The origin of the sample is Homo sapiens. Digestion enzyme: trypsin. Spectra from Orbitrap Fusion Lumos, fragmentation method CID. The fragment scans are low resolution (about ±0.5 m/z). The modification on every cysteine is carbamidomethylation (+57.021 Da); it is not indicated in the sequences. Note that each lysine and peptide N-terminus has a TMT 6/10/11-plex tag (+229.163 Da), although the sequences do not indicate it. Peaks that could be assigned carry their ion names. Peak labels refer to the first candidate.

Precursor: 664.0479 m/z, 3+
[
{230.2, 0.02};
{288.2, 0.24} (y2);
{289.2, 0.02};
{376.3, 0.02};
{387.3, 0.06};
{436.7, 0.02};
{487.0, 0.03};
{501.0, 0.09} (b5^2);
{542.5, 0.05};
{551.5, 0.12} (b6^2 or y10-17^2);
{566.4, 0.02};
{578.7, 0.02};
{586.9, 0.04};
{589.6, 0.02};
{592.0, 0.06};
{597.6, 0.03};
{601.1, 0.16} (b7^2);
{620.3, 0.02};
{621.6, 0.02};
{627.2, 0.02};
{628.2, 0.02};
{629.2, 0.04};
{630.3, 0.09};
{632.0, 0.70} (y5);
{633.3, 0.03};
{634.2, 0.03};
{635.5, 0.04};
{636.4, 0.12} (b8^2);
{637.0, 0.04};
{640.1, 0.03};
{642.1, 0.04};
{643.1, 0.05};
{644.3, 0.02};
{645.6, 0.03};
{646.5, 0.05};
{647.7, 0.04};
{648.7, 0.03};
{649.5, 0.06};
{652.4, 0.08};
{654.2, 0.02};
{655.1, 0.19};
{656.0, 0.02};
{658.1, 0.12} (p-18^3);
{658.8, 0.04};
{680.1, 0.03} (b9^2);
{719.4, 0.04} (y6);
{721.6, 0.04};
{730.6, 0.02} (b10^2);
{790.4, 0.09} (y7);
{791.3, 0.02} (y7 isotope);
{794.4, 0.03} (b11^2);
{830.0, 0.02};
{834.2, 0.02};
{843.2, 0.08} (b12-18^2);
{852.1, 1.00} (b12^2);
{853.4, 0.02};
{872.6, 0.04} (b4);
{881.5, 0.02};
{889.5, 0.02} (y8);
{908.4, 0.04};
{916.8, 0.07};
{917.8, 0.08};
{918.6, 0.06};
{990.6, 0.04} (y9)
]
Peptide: KGEVQTVASTQDLR (99%)
Formula: C79[13C]8H150N22[15N]2O28
Monoisotopic mass: 1989.1260 Da
Precursor mass error: -2.1 ppm
Share of listed intensity explained: 61%
Protein match: Zinc finger and BTB domain-containing protein 11 (ZBTB11, O95625)
Taxon: Homo sapiens
Residues the ladder does not order: K1-V4, L13-R14